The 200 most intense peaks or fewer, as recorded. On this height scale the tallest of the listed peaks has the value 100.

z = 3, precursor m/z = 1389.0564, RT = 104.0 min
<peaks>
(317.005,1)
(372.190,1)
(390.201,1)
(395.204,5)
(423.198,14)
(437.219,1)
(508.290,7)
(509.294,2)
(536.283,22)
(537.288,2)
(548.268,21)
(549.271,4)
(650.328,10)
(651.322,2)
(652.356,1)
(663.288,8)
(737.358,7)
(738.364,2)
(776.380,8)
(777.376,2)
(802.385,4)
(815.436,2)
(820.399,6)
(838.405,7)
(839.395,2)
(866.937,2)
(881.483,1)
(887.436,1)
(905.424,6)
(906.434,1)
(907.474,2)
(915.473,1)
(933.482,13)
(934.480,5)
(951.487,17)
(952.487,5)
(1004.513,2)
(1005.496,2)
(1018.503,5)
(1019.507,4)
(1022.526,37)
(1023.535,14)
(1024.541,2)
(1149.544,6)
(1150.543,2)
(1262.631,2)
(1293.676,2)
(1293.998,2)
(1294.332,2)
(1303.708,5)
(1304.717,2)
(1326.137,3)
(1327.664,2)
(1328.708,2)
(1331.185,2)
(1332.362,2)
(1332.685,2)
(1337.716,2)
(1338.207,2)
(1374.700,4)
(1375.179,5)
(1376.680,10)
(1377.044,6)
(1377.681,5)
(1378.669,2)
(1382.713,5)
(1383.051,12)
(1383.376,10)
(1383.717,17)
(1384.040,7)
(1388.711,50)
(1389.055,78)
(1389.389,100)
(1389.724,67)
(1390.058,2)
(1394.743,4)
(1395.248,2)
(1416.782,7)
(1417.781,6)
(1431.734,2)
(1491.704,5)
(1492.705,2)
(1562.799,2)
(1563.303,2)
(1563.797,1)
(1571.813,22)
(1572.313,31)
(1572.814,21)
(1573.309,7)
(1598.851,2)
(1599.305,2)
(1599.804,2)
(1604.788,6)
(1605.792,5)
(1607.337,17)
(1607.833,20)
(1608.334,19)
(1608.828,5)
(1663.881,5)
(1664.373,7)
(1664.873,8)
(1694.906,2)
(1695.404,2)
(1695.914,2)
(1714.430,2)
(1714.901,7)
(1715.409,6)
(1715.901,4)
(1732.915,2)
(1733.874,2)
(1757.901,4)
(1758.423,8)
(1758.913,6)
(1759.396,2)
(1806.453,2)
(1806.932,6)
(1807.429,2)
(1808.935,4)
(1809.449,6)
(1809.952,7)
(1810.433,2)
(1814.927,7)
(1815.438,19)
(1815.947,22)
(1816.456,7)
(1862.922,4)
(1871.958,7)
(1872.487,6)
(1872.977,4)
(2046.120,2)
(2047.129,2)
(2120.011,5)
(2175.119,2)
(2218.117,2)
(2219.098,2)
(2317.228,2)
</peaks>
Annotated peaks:
- y3-H2O+, 372.190
- y3+, 390.201
- a4+, 395.204
- b4+, 423.198
- a5+, 508.290
- a5+ M+1, 509.294
- b5+, 536.283
- b5+ M+1, 537.288
- y5+, 548.268
- y5+ M+1, 549.271
- b6+, 650.328
- b13++, 652.356
- y6+, 663.288
- b7+, 737.358
- b7+ M+1, 738.364
- y7+, 776.380
- y7+ M+1, 777.376
- b17-H2O++, 815.436
- b8-H2O+, 820.399
- b8+, 838.405
- y15++, 866.937
- y8+, 905.424
- y8+ M+1, 906.434
- b9-H2O+, 933.482
- b9-H2O+ M+1, 934.480
- b9+, 951.487
- b9+ M+1, 952.487
- b10-H2O+, 1004.513
- b10-NH3+, 1005.496
- y9+, 1018.503
- y9+ M+1, 1019.507
- b10+, 1022.526
- b10+ M+1, 1023.535
- b10+ M+2, 1024.541
- y10+, 1149.544
- y10+ M+1, 1150.543
- y11+, 1262.631
- y36+++, 1293.676
- b13+, 1303.708
- b13+ M+1, 1304.717
- b26-NH3++, 1328.708
- y24++, 1331.185
- y25++, 1374.700
- y12+, 1376.680
- y12+ M+1, 1377.681
- parent-H2O+++, 1382.713
- parent-H2O+++ M+1, 1383.051
- parent-H2O+++ M+2, 1383.376
- parent-H2O+++ M+3, 1383.717
- parent+++, 1388.711
- parent+++ M+1, 1389.055
- parent+++ M+2, 1389.389
- parent+++ M+3, 1389.724
- b27++, 1394.743
- b27++ M+1, 1395.248
- b14+, 1416.782
- b14+ M+1, 1417.781
- y13+, 1491.704
- y13+ M+1, 1492.705
- y29-H2O++, 1562.799
- y29-H2O++ M+1, 1563.303
- y29-H2O++ M+2, 1563.797
- y29++, 1571.813
- y29++ M+1, 1572.313
- y29++ M+2, 1572.814
- y29++ M+3, 1573.309
- y14+, 1604.788
- y14+ M+1, 1605.792
- y30++, 1607.337
- y30++ M+1, 1607.833
- y30++ M+2, 1608.334
- y30++ M+3, 1608.828
- y31++, 1663.881
- y31++ M+1, 1664.373
- y31++ M+2, 1664.873
- b32++, 1694.906
- b32++ M+1, 1695.404
- b32++ M+2, 1695.914
- y32++, 1714.430
- y15-H2O+, 1714.901
- y15-H2O+ M+1, 1715.901
- y33++, 1757.901
- y34-NH3++, 1806.453
- b34++, 1808.935
- b34++ M+1, 1809.449
- b34++ M+2, 1809.952
- y34++, 1814.927
- y34++ M+1, 1815.438
- y34++ M+2, 1815.947
- y34++ M+3, 1816.456
- b21+, 2046.120
- b21+ M+1, 2047.129
- y19+, 2218.117
Candidate sequences:
1. AVDHINSTIAPALISSGLSVVEQEKLDNLMLELDGTENK isolated at M+1 (0.90)
PTMs: none
Elemental formula: C179H299N47O64S
Monoisotopic mass: 4163.1308 Da
Cleavages seen: 25 of 38
Protein: Gamma-enolase (ENO2, P09104)
Location: 65-103
Taxon: Homo sapiens
Neutral mass: 4164.147 Da (M+1 peak)
Residues the ladder does not order: A1-D3, P11-L13, S16-V20, E22-E24, G35-T36, E37-K39

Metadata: organism=Homo sapiens. Sample conditions: material: lung tissue; clinical group: lung adenocarcinoma tumor; method: nanoLC-MS/MS, Q Exactive Plus, data-dependent, label-free. Proteolytic enzyme: trypsin. The spectra were recorded with HCD fragmentation.